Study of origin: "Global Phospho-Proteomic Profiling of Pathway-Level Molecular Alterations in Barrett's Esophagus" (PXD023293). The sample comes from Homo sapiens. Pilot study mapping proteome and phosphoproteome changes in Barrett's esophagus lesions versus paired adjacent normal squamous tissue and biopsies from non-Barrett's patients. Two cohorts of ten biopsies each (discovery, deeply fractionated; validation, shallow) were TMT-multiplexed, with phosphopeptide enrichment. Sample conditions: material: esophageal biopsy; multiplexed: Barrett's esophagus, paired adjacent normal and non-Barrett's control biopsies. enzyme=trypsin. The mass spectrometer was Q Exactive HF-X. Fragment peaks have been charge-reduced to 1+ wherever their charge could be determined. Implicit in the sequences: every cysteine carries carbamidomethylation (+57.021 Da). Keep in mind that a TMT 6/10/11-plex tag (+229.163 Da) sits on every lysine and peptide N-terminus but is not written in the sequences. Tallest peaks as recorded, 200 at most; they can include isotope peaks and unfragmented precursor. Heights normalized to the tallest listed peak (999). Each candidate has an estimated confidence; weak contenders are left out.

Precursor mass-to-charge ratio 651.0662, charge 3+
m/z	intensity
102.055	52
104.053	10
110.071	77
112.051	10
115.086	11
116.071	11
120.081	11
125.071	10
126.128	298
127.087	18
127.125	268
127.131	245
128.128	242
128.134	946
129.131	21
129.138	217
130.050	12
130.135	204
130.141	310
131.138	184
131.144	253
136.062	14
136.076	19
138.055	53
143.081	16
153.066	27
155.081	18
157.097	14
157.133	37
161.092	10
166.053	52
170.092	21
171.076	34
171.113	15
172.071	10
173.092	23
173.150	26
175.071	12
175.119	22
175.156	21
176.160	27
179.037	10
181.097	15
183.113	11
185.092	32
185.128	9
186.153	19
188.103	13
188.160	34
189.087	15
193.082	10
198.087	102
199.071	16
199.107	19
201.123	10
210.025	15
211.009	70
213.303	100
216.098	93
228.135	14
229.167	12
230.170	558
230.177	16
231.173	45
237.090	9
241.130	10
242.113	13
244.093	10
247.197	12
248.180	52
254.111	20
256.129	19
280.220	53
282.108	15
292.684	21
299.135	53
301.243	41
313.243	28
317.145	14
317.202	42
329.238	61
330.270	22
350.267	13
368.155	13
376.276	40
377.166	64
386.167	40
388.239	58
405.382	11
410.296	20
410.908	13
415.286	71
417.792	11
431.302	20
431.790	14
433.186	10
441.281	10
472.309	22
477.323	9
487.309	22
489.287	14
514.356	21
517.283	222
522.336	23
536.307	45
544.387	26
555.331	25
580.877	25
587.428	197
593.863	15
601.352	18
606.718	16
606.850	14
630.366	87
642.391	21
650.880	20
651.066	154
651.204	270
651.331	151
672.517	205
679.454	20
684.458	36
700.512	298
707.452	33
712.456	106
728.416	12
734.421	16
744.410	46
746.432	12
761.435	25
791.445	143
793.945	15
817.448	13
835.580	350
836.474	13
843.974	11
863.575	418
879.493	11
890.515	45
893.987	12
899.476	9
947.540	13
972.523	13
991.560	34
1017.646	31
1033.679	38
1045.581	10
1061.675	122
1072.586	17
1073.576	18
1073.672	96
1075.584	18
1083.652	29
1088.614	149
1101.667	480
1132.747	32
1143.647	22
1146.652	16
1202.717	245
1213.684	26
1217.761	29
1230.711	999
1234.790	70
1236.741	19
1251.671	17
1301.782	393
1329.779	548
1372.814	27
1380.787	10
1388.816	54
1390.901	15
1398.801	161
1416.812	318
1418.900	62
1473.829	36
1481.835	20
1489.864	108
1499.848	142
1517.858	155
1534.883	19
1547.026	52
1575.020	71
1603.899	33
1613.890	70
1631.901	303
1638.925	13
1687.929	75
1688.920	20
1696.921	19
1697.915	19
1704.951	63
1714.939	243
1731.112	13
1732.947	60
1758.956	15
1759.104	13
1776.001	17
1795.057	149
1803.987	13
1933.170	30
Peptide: KLYPTVGKPSSS, 99%
Precursor error: +0.5 ppm
Share of listed intensity explained: 42%
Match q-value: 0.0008
From protein: Mitochondrial fission process protein 1 (MTFP1, Q9UDX5)
Precursor neutral mass: 1950.177 Da
Fragment ions:
ion	m/z
reporter	126.128
reporter	127.125
reporter	127.131
reporter	128.128
reporter	128.134
reporter	129.131
reporter	129.138
reporter	130.135
reporter	130.141
reporter	131.138
reporter	131.144
immonium Y	136.076
y2-H2O	175.071
y2	193.082
whole tag	230.170
whole tag iso1	231.173
y4	377.166
b4-NH3²⁺	472.309
internal-VGK	514.356
b5-H2O²⁺	522.336
b6²⁺	580.877
b1	587.428
precursor³⁺	651.066
a2	672.517
b2	700.512
internal-PTVGK	712.456
y5	734.421
y6	791.445
a3	835.580
b3	863.575
y7	890.515
y8	991.560
a5	1033.679
b5	1061.675
y9	1088.614
b7	1217.761
y10	1251.671
a8	1547.026
b8	1575.020
a10	1731.112
b10	1759.104